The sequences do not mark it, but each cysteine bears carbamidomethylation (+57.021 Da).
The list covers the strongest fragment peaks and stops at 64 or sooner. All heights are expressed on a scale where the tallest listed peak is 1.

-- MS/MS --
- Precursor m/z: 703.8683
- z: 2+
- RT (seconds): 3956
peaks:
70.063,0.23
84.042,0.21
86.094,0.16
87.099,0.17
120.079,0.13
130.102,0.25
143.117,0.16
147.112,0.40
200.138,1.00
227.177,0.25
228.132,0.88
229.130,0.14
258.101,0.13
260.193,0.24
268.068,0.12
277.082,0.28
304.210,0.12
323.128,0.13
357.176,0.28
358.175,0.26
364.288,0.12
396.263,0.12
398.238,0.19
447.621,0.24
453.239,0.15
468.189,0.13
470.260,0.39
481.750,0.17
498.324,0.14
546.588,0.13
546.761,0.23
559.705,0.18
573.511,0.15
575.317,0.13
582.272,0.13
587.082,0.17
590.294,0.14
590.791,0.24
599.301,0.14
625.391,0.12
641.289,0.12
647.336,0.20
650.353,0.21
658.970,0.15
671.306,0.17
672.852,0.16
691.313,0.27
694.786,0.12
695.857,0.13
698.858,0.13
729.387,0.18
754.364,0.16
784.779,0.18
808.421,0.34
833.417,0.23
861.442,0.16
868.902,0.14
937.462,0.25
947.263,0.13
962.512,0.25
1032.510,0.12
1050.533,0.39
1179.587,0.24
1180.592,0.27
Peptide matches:
1. NIELEGTFDQIK | 90%
Modified residues: none | Formula: C62H99N15O22 | Matched intensity: 42% | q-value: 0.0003 | Source protein: Zinc finger CCCH domain-containing protein 14 (L484_018413, W9QK76) | Residues: 224-235
Identified fragments: {"imm(L/I)": 86.094, "imm(F)": 120.079, "y1+": 147.112, "a2+": 200.138, "b2+": 228.132, "y2+": 260.193, "b3+": 357.176, "b4-NH3+": 453.239, "b4+": 470.260, "b5-NH3+": 582.272, "y10++": 590.294, "b5+": 599.301, "y5+": 650.353, "y7+": 808.421, "y8+": 937.462, "y9+": 1050.533, "y10+": 1179.587, "y10+ isotope": 1180.592}

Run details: The sample under study is from Morus alba. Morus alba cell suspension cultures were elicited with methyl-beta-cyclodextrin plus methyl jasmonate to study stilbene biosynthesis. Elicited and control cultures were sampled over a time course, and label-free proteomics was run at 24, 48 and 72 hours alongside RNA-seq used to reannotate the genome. Recorded for this sample: material: suspension culture cells; extract: total protein, phenol extraction, tryptic digest. The protein sample was treated with trypsin for digestion. The measurements used 6550 iFunnel Q-TOF LC/MS as the mass spectrometer and CID for fragmentation.